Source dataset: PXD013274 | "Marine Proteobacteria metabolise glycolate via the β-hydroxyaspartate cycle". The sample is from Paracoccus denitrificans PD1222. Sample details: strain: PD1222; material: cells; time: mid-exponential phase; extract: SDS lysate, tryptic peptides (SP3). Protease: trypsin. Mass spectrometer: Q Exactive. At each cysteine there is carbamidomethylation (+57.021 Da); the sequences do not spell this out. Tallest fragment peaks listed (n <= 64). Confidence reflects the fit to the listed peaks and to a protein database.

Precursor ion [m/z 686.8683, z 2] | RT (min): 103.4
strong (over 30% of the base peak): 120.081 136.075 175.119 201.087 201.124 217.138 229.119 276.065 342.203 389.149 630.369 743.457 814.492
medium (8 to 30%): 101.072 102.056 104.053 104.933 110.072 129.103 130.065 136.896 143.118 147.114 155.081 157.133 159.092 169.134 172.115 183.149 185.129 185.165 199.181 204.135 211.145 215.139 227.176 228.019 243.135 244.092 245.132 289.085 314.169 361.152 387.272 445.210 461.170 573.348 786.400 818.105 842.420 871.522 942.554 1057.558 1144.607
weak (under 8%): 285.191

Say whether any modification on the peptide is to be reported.
Negative.

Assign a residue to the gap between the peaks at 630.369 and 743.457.
They sit 113.088 apart, and that matches leucine or isoleucine (L/I) (residue mass 113.084).

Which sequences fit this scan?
{"DLSDQALGWIVR": 0.90}

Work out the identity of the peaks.
175.119  y1
387.272  y3
573.348  y4
630.369  y5
743.457  y6
814.492  y7
942.554  y8
1057.558  y9
1144.607  y10
229.119  b2
201.124  a2
101.072  immonium Q
159.092  immonium W

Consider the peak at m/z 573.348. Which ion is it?
The ion y4 gives the peak at m/z 573.348; it corresponds to the last 4 residues (WIVR), charge 1+.

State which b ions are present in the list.
b2.

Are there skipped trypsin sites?
It has none.